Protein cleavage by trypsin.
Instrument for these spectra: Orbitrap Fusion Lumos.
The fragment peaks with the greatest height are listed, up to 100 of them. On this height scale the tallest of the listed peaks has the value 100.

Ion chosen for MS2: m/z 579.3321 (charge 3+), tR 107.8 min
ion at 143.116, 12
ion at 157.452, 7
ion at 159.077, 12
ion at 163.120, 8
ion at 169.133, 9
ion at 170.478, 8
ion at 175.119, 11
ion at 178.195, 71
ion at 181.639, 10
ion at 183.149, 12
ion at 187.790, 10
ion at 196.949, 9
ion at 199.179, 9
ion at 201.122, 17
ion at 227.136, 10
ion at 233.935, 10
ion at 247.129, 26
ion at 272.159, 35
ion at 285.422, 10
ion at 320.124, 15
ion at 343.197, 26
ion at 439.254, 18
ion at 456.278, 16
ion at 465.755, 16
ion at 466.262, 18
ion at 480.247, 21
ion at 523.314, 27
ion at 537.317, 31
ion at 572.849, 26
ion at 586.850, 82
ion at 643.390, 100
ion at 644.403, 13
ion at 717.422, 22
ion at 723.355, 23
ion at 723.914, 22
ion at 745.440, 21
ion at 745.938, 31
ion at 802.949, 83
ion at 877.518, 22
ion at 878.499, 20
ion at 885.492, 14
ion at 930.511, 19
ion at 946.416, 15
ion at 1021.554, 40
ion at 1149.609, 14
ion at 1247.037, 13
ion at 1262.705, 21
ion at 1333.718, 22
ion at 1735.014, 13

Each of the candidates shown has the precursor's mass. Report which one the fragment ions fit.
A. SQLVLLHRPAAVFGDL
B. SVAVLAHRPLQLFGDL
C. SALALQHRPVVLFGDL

C fits best.

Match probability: 0.99
Explained peaks: 643.390 (b12++), 802.949 (b15++), 586.850 (b11++), 272.159 (b3), 537.317 (b10++), 745.938 (b14++ M+1), 247.129 (y2), 343.197 (b4), 723.914 (y13-H2O++), 745.440 (b14++), 1262.705 (y11-H2O), 439.254 (b8++), 456.278 (b5), 320.124 (int FGD), 159.077 (b2)